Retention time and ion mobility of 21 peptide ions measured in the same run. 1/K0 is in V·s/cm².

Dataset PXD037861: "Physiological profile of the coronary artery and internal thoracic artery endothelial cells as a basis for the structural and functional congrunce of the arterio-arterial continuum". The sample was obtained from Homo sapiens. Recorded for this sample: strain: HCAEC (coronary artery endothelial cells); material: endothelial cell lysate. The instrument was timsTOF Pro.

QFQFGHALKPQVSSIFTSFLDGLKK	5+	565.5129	41.2	0.920
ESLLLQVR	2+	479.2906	23.2	0.855
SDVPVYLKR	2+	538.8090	14.6	0.910
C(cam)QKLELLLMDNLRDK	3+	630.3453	29.9	0.956
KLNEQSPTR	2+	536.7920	6.5	0.866
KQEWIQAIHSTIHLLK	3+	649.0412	29.0	0.968
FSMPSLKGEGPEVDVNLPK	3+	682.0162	30.3	0.873
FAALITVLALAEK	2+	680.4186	44.5	1.055
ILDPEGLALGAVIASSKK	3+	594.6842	35.8	0.965
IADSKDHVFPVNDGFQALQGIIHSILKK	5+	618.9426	45.8	0.897
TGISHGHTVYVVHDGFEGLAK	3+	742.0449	18.9	1.038
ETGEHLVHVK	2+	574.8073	8.3	0.945
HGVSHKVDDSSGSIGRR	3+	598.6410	6.5	0.904
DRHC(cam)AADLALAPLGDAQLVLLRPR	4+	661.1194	35.7	0.977
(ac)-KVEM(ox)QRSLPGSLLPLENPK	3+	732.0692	31.5	0.941
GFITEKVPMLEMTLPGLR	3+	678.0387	39.8	0.866
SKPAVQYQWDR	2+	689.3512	14.4	1.002
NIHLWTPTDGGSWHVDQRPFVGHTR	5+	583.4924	26.6	0.907
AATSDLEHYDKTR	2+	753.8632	10.3	1.050
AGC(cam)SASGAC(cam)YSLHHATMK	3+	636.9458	11.0	0.929
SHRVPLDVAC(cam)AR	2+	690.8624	11.8	1.011